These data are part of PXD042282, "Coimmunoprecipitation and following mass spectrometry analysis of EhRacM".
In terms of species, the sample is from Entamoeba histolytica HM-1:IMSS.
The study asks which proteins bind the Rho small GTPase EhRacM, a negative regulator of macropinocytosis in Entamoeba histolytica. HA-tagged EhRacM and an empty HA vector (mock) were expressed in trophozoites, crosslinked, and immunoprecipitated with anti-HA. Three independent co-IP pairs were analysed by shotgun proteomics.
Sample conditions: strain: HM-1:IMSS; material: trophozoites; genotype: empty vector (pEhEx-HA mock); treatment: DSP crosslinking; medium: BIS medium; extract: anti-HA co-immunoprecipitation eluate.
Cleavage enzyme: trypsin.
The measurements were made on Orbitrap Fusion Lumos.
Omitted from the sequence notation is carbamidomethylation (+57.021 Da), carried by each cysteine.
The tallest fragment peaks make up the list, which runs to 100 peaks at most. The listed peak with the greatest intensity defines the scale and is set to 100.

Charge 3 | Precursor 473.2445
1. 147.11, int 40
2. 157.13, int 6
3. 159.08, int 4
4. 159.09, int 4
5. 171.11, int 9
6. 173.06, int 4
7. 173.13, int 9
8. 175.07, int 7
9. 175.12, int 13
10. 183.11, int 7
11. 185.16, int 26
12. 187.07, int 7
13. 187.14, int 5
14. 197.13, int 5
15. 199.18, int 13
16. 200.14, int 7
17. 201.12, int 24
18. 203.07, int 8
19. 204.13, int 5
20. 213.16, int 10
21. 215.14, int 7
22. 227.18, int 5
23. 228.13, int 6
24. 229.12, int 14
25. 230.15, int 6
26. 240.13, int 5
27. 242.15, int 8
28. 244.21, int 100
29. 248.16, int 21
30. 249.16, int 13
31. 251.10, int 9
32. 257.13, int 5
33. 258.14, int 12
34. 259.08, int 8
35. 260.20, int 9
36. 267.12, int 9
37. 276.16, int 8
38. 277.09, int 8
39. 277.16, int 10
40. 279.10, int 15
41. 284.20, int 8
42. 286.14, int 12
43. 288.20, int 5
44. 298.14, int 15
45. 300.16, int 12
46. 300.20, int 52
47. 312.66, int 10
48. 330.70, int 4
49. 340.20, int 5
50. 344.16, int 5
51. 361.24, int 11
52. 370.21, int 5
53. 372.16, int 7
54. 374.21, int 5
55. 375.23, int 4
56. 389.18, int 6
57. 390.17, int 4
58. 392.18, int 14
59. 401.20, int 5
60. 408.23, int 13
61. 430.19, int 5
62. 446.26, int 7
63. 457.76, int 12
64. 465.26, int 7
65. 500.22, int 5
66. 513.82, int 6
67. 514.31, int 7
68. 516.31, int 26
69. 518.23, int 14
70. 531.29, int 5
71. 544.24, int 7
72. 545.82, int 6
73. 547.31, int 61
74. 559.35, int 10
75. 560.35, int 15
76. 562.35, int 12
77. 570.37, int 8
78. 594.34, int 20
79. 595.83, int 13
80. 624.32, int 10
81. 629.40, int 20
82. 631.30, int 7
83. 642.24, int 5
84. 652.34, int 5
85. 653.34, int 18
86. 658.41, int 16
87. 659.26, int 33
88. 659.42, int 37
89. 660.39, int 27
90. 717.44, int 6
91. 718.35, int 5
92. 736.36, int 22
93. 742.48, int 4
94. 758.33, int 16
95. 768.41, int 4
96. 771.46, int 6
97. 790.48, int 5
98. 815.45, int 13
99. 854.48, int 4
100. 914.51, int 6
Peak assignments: y1 +K 147.11, y2 +T 248.16, y3 +L 361.24, y5 +GE 547.31, y6 +L 660.39, y6 2+ 330.70, y12 2+ 652.34, b5 544.24, b6 +D 659.26, b7 +V 758.33, y2-H2O 230.15, b6-NH3 642.24
Rank 1: NDKDADVLGELTK - high
Modifications: none
Theoretical neutral mass: 1416.7096 Da
Mass error: +1.4 ppm
Share of listed intensity explained: 19%
Cleavages seen: 8 of 12
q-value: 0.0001
Residues the ladder does not order: D2-A5, G9-E10